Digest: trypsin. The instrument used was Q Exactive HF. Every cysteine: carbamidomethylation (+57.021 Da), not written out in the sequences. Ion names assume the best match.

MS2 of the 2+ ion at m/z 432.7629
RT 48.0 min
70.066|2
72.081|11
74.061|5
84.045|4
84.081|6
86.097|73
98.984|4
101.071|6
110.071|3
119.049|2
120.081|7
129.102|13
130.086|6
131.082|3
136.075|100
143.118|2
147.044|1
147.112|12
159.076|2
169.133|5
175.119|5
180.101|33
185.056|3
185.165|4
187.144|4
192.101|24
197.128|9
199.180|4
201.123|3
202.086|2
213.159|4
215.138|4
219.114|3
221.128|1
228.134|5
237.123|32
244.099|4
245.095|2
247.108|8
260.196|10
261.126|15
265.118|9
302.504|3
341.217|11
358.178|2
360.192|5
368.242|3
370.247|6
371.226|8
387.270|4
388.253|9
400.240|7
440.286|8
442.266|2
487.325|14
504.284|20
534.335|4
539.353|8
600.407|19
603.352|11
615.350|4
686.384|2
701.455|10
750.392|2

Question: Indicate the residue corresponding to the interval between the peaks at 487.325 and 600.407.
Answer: Delta = 113.082; match: leucine or isoleucine (L/I) (residue mass 113.084).

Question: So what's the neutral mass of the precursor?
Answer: Mass (neutral) 863.511 Da, computed as (m/z − 1.00728) × 2.

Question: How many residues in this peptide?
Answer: Number of residues: 7.

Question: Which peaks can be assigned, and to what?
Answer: y1 (147.112); y2 (260.196); y3 (388.253); y4 (487.325); y5 (600.407); y6 (701.455); b2 (265.118); y1-18 (129.102); y1-17 (130.086); y3-18 (370.247); y3-17 (371.226); b2-18 (247.108); b3-18 (360.192); a2 (237.123); int LV-28 (185.165); int TL-28 (187.144); int TL-18 (197.128); int LV (213.159); int TL (215.138); int VQ (228.134); int LVQ (341.217); int TLVQ (442.266); immonium V (72.081); immonium T (74.061); immonium Q-17 (84.045); immonium K-17 (84.081); immonium L/I (86.097); immonium Q (101.071); immonium Y (136.075)

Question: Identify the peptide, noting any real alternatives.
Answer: YTLVQLK, probability 99%

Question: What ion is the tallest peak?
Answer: The m/z 136.075 peak is immonium Y, meaning the immonium ion of tyrosine.

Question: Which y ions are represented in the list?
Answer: y1, y2, y3, y4, y5 and y6.

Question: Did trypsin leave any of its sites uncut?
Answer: The peptide contains none.

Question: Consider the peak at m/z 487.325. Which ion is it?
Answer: m/z 487.325 represents y4, namely the last 4 residues (VQLK), charge 1+.